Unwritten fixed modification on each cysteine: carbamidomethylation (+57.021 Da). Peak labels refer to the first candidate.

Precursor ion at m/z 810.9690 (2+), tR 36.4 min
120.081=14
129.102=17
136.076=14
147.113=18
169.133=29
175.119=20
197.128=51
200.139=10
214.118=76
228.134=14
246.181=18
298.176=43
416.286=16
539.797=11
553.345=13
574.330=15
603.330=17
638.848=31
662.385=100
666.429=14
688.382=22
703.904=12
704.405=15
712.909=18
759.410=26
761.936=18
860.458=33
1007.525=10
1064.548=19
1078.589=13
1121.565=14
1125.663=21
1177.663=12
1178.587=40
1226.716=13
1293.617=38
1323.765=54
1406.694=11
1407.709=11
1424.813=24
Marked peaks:
- 129.102: y1-H2O
- 147.113: y1
- 169.133: a2
- 197.128: b2
- 246.181: y2
- 298.176: b3
- 416.286: y4
- 553.345: y5
- 603.330: b12^2
- 638.848: b13^2
- 662.385: y13^2
- 666.429: y6
- 688.382: b14^2
- 703.904: y14-H2O^2
- 704.405: y14-H2O^2+i
- 712.909: y14^2
- 1125.663: y11
- 1226.716: y12
- 1323.765: y13
- 1424.813: y14
Shortlist:
1. VPTPTGSTTILHAVVK - almost certain, 99%
PTMs: none | Elemental formula: C73H125N19O22 | Monoisotopic mass: 1619.9247 Da | Precursor error: -0.7 ppm | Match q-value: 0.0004 | Neutral mass: 1619.923 Da

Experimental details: Protease: trypsin. Data were collected on Q Exactive HF.